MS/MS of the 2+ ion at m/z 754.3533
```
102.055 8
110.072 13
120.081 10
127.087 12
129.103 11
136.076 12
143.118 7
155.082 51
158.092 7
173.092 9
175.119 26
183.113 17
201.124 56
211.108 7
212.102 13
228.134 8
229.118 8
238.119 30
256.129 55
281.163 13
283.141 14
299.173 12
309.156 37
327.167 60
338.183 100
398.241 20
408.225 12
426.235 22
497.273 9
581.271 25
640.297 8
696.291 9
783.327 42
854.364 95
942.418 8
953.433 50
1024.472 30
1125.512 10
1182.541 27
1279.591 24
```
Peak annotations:
- y_1 +R, 175.119
- y_2 +Y, 338.183
- y_4 +QD, 581.271
- y_5 +D, 696.291
- y_6 +S, 783.327
- y_7 +A, 854.364
- y_8 +V, 953.433
- y_9 +A, 1024.472
- y_10 +T, 1125.512
- y_11 +G, 1182.541
- y_12 +P, 1279.591
- y_12(2+), 640.297
- b_2 +EV, 229.118
- y_1-17, 158.092
- b_2-18, 211.108
- a_1, 102.055
- a_2, 201.124
- int. PG-28, 127.087
- int. PG, 155.082
- int. TA, 173.092
- int. PGT-18, 238.119
- int. PGT, 256.129
- int. PGTA, 327.167
- int. PGTAV, 426.235
- int. PGTAVA, 497.273
- Y immonium, 136.076
First choice: EVPGTAVASDQDYR
Probability: 99%
Close rivals: none close
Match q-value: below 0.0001
Protein: HAD hydrolase, family IIB (L490_0709, A0ABR4RGF1)
Location: 119-132
Species: Bordetella bronchiseptica

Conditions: The sample comes from Bordetella bronchiseptica. Sample details: material: cells; medium: Stainer-Scholte medium. The digesting enzyme was trypsin. Run on Q Exactive.